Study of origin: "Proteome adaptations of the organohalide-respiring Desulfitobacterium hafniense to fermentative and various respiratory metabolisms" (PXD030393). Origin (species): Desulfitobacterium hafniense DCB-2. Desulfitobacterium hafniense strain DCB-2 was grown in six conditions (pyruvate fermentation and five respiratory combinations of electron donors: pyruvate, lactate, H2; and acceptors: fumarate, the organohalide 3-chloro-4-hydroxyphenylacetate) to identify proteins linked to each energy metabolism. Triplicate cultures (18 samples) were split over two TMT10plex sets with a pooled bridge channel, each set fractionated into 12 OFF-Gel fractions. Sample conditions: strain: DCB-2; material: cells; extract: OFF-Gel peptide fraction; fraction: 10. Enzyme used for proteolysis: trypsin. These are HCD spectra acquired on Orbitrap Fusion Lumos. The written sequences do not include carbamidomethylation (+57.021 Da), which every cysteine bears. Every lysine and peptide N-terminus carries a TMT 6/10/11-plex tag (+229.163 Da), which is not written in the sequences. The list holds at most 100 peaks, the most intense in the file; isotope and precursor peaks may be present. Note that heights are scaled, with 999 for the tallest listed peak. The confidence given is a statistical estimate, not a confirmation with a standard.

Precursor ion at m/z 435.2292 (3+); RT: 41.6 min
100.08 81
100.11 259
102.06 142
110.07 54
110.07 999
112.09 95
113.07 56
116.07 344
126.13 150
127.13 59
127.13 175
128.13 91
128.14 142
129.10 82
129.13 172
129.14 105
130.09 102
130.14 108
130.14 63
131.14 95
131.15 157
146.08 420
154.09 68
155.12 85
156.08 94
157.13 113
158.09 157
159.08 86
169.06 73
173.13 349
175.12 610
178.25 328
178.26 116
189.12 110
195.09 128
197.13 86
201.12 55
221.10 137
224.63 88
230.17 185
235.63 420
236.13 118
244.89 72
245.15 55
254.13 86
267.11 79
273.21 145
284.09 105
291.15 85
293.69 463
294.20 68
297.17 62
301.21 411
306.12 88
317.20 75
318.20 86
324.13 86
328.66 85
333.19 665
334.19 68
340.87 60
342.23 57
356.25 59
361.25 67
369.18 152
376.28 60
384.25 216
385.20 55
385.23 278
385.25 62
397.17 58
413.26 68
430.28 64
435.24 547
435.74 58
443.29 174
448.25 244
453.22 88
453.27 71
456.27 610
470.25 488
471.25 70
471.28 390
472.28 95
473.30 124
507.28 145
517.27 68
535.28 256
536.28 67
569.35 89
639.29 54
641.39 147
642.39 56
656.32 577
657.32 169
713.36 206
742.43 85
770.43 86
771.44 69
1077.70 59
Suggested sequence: AM(ox)SIGEHGTR, probability 0.99
Modifications: oxidation on M2 | Chemical formula: C50[13C]4H91N16[15N]O18S | Calculated mass: 1302.6553 Da | Taxon: Desulfitobacterium hafniense | Stretches of unproven order: G5-E6, G8-T9
Fragment annotation:
* 175.12 = y1
* 333.19 = y3
* 470.25 = y4
* 235.63 = y4++
* 656.32 = y6
* 328.66 = y6++
* 385.20 = y7++
* 301.21 = b1
* 448.25 = b2
* 535.28 = b3
* 158.09 = y1-NH3
* 453.22 = y4-NH3
* 291.15 = y5-H2O++
* 639.29 = y6-NH3
* 384.25 = b2-CH4SO
* 471.28 = b3-CH4SO
* 517.27 = b3-H2O
* 641.39 = b5-CH4SO
* 770.43 = b6-CH4SO
* 273.21 = a1
* 507.28 = a3
* 306.12 = internal GEH-H2O
* 324.13 = internal GEH
* 102.06 = Imm-E
* 110.07 = Imm-H
* 112.09 = Imm-R-NH3
* 230.17 = tag ion
* 126.13 = reporter ion
* 127.13 = reporter ion
* 127.13 = reporter ion
* 128.13 = reporter ion
* 128.14 = reporter ion
* 129.13 = reporter ion
* 129.14 = reporter ion
* 130.14 = reporter ion
* 130.14 = reporter ion
* 131.14 = reporter ion
* 131.15 = reporter ion
* 236.13 = y4++ isotope
* 334.19 = y3 isotope
* 385.25 = b2-CH4SO isotope
* 471.25 = y4 isotope
* 472.28 = b3-CH4SO isotope
* 536.28 = b3 isotope
* 642.39 = b5-CH4SO isotope
* 657.32 = y6 isotope
* 771.44 = b6-CH4SO isotope